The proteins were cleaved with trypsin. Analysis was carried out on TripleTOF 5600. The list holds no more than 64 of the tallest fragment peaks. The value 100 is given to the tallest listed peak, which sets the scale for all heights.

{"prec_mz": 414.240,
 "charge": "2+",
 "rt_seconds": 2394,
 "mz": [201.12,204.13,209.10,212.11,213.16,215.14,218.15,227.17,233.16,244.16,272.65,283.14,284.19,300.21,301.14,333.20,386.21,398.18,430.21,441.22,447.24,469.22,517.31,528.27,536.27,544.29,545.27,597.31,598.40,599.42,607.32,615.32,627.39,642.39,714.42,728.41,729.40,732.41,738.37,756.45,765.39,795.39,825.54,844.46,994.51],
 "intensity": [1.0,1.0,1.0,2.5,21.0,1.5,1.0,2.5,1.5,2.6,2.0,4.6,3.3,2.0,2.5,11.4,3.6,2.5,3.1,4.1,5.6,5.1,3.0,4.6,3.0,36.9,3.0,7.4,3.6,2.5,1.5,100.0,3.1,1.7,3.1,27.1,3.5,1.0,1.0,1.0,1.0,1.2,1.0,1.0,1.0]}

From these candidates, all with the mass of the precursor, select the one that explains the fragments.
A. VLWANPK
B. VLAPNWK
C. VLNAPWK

B (VLAPNWK).

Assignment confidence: confident
Assignments:
212.11 PN internal
213.16 b2
272.65 y4++
283.14 APN internal
284.19 b3
333.20 y2
430.21 y3-NH3
447.24 y3
469.22 APNW internal
544.29 y4
615.32 y5
728.41 y6